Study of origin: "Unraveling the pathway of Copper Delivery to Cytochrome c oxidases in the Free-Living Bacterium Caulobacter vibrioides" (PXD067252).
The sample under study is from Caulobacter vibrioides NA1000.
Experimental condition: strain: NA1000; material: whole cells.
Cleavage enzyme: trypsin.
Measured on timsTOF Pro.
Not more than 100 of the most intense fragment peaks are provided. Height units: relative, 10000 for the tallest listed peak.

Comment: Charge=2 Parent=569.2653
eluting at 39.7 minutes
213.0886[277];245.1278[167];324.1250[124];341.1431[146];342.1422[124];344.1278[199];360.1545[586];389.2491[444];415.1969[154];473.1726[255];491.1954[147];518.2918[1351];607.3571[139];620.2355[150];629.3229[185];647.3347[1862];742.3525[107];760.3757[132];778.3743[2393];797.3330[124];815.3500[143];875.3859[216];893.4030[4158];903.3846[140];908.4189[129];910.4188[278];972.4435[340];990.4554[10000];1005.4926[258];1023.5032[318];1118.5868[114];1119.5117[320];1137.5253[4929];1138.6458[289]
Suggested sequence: FPDMEETLR
How sure: firm, 99%
Calculated mass: 1136.5172 Da; Error: -1.0 ppm; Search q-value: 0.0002; Source protein: Thiazole synthase (thiG, B8GWN0); Protein positions: 123-131; Taxon: Caulobacter vibrioides; Precursor neutral mass: 1136.516 Da; Residues the ladder does not order: T7-R9
Annotation: [(213.0886, "internal-PD"), (245.1278, "b2"), (342.1422, "b3-18"), (344.1278, "internal-PDM"), (360.1545, "b3"), (389.2491, "y3"), (473.1726, "internal-PDME"), (491.1954, "b4"), (518.2918, "y4"), (620.2355, "b5"), (629.3229, "y5-18"), (647.3347, "y5"), (778.3743, "y6"), (875.3859, "y7-18"), (893.4030, "y7"), (972.4435, "y8-18"), (990.4554, "y8"), (1137.5253, "precursor")]